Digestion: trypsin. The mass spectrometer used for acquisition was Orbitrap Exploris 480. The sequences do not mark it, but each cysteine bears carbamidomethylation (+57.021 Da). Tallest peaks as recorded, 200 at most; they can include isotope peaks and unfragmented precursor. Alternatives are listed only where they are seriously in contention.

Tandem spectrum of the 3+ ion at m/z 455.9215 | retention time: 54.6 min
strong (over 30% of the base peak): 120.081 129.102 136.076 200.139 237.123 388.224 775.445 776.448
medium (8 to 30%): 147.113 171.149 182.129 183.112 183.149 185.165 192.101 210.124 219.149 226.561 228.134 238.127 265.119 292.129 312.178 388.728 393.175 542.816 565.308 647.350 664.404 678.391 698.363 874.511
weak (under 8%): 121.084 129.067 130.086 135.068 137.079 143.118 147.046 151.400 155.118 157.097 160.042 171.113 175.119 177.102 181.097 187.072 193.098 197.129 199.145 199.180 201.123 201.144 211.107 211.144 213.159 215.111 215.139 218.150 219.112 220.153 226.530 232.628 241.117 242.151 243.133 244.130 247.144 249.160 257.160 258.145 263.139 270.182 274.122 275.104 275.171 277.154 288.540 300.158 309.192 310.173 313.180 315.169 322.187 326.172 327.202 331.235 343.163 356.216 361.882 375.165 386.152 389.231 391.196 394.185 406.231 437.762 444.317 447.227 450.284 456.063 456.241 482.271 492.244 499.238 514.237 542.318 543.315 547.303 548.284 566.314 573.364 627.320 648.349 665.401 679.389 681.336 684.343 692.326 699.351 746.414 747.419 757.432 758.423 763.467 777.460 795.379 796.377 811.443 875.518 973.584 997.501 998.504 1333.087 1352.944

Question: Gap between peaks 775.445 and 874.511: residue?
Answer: The two peaks differ by 99.066; this matches valine (V), residue mass 99.068.

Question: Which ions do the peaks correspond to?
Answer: 120.08 immonium F, 121.08 immonium F iso1, 129.10 y1-H2O, 130.09 y1-NH3, 136.08 immonium Y, 137.08 immonium Y iso1, 147.11 y1, 171.15 int(VV-CO), 183.15 int(PI-CO), 197.13 int(VP), 199.15 int(VV), 200.14 int(QV-CO), 201.14 int(QV-CO) iso1, 211.14 int(PI), 228.13 int(QV), 237.12 a2, 238.13 a2 iso1, 265.12 b2, 277.15 y2-NH3, 292.13 int(YQ), 326.17 int(PID), 327.20 int(QVV), 375.17 b3-H2O, 388.22 y6²⁺, 388.73 y6²⁺ iso1, 389.23 y6²⁺ iso2, 391.20 int(YQV), 393.18 b3, 437.76 y7²⁺, 450.28 y3, 482.27 int(PIDR), 492.24 b4, 542.32 y9-H2O²⁺, 542.82 y9-NH3²⁺, 543.32 y9-NH3²⁺ iso1, 547.30 y4-H2O, 548.28 y4-NH3, 565.31 y4, 566.31 y4 iso1, 678.39 y5, 679.39 y5 iso1, 757.43 y6-H2O, 758.42 y6-NH3, 775.45 y6, 776.45 y6 iso1, 874.51 y7, 875.52 y7 iso1, 973.58 y8

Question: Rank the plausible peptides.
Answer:
  TYQVVPIDRFK 99%
Looks chimeric with: VIGVGEIAISDHR, 3+, precursor 455.92. Ions: 175.12 y1, 213.16 b2, 270.18 b3, 312.18 y2, 514.24 y4, 627.32 y5, 811.44 y7, 997.50 y9